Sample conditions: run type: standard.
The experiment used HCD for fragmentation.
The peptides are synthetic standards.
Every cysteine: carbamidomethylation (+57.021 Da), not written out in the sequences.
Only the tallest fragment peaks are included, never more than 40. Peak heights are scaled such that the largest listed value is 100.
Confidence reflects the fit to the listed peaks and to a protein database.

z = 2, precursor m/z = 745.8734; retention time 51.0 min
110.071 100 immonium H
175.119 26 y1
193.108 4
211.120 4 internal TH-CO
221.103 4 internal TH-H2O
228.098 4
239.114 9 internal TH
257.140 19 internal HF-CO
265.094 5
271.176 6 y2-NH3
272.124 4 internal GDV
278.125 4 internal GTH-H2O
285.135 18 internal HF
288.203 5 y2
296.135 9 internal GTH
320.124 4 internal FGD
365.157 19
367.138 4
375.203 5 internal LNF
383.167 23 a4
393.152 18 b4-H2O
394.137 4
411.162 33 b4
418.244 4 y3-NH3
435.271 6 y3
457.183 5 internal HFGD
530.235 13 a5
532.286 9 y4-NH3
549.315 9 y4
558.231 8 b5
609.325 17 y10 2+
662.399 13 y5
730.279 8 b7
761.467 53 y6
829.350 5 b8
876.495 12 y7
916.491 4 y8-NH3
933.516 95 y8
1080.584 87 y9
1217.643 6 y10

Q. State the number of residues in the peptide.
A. 13 residues.

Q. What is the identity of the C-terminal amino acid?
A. R (arginine).

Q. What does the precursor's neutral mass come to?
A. 1489.732 Da [(m/z − 1.00728) × 2].

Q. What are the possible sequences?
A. DGTHFGDVLNFLR [0.99]

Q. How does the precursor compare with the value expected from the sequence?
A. That is an error of +0.6 ppm, since the calculated m/z is 745.8730.

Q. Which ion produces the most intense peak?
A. The peak at m/z 110.071 is the ion immonium H, which here means the immonium ion of histidine.